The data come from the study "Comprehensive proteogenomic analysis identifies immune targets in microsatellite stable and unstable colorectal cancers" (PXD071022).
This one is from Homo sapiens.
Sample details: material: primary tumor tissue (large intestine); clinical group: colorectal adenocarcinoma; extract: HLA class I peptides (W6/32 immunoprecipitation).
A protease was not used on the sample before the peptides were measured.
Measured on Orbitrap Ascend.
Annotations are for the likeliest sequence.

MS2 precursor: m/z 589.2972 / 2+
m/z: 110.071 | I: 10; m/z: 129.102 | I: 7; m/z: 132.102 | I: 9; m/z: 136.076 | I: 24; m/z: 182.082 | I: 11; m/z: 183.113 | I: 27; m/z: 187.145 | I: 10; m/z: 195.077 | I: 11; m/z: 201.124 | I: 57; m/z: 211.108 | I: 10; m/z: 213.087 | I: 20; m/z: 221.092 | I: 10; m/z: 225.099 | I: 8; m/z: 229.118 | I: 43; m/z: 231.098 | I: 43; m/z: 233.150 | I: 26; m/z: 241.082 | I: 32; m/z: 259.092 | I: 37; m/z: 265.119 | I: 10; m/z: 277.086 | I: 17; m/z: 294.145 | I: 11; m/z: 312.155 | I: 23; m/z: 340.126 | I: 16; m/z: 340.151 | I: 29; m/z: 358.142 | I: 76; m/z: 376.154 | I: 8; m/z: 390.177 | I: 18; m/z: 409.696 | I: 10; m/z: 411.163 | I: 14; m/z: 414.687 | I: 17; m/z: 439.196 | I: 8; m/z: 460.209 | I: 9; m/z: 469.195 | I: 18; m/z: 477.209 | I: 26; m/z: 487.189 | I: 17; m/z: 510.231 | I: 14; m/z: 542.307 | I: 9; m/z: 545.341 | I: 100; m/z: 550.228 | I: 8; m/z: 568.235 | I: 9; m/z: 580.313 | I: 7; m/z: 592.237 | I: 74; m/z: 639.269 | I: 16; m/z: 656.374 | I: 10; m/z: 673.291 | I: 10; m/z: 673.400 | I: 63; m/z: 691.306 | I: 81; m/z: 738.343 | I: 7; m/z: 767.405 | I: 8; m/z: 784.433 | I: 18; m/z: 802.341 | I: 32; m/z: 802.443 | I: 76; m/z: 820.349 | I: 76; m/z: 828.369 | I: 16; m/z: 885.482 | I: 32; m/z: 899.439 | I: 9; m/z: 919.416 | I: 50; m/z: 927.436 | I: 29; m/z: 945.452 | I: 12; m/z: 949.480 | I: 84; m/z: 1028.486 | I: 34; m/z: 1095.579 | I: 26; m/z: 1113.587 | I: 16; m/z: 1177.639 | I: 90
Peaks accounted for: 132.102 -> y(1), 233.150 -> y(2), 545.341 -> y(5), 673.400 -> y(6), 802.443 -> y(7), 949.480 -> y(8), 229.118 -> b(2), 376.154 -> b(3), 945.452 -> b(8), 656.374 -> y(6)-NH3, 784.433 -> y(7)-H2O, 885.482 -> y(8)-CH4SO, 211.108 -> b(2)-H2O, 312.155 -> b(3)-CH4SO, 358.142 -> b(3)-H2O, 487.189 -> b(4)-H2O, 828.369 -> b(7)-H2O, 414.687 -> b(7)-H2O^2, 927.436 -> b(8)-H2O, 1028.486 -> b(9)-H2O, 201.124 -> a(2), 277.086 -> M[Oxidation]E internal
Leading candidate: EVM[Oxidation]EQGRVTI 0.99
Calculated monoisotopic mass: 1176.5809 Da | Matched intensity: 45% | Bonds covered: 6 of 9 | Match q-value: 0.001 | Taxon: Homo sapiens | Measured neutral mass: 1176.580 Da
Further peaks fit a co-eluting peptide: EEVEVDSHAY (2+, m/z 589.26): 182.082 -> y(1), 259.092 -> b(2), 390.177 -> y(3), 477.209 -> y(4), 592.237 -> y(5), 691.306 -> y(6), 820.349 -> y(7), 919.416 -> y(8)